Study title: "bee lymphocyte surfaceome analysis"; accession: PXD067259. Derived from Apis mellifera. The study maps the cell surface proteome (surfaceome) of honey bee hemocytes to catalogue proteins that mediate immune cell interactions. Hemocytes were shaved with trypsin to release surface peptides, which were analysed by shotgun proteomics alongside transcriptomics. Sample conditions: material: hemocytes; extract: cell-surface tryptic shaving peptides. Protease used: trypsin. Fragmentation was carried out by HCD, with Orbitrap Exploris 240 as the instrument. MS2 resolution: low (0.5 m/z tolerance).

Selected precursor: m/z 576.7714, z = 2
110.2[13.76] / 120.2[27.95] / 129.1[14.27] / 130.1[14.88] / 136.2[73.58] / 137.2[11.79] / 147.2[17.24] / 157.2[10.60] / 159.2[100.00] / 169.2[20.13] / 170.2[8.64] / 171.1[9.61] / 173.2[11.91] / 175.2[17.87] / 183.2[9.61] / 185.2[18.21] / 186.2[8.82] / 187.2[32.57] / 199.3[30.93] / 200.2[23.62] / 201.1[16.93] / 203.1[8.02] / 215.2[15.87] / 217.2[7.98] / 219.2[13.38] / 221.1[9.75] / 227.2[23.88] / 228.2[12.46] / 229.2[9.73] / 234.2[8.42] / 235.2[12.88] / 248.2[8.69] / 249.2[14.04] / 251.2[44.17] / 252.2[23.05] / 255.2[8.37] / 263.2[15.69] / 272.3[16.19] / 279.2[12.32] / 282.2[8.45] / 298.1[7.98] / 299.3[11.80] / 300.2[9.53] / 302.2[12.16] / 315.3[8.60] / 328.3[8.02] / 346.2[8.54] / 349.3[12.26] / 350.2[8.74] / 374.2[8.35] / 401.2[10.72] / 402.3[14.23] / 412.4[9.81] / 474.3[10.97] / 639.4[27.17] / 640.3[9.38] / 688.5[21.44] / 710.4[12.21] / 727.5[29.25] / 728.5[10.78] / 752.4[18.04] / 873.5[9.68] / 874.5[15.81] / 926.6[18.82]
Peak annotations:
- 157.2: y(1)-H2O
- 159.2: immonium W
- 175.2: y(1)
- 187.2: a(2)
- 215.2: b(2)
- 401.2: b(3)
- 639.4: y(5)
- 640.3: y(5) iso1
- 752.4: y(6)
Peptide: VDWLTESM[Oxidation]R
Estimated confidence: 0.95
Competing matches: nothing close
Molecular formula: C49H77N13O17S
Calculated monoisotopic mass: 1151.5281 Da
Intensity explained: 22%
Backbone bonds with an ion: 4 of 8
Taxon: Apis mellifera
Observed mass: 1151.528 Da